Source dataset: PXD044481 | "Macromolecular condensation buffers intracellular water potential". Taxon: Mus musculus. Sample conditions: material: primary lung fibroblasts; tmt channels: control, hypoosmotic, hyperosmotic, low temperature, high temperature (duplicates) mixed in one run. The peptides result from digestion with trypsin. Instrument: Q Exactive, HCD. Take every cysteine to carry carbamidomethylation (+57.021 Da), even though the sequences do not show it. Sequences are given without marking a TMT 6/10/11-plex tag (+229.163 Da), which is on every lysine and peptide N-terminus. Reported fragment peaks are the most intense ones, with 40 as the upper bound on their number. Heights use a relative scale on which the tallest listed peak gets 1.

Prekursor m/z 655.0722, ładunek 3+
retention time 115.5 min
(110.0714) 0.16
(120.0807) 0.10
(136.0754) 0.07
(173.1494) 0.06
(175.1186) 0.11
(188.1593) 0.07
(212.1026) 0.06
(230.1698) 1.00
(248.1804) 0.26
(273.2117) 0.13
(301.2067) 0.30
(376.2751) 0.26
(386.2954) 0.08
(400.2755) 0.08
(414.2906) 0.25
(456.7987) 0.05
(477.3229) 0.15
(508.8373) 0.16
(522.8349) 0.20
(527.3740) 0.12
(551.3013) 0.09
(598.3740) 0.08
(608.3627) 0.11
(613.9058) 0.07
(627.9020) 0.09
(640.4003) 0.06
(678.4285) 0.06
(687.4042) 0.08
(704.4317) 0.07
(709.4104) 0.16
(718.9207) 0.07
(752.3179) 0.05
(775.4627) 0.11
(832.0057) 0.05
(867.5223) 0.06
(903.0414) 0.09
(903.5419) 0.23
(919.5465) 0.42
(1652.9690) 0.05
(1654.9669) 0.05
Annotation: 230.1698 is cleaved tag; 919.5465 is y6; 301.2067 is b1; 376.2751 is y1; 414.2906 is b2; 522.8349 is b5^2; 709.4104 is y4; 477.3229 is y2; 273.2117 is a1; 527.3740 is b3; 608.3627 is y3; 775.4627 is y9^2; 627.9020 is b7^2; 687.4042 is b4; 386.2954 is a2; 718.9207 is y8^2; 678.4285 is b8^2; 832.0057 is y10^2
Plausible peptides:
1) AILCKPLTMTK | 0.99
Molecular formula: C80[13C]12H162N17[15N]3O21S2
Precursor mass error: -1.6 ppm
Bonds covered: 9 of 10
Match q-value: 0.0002
Species: Mus musculus
Measured neutral mass: 1962.195 Da
Residues whose order the peaks leave open: P6-L7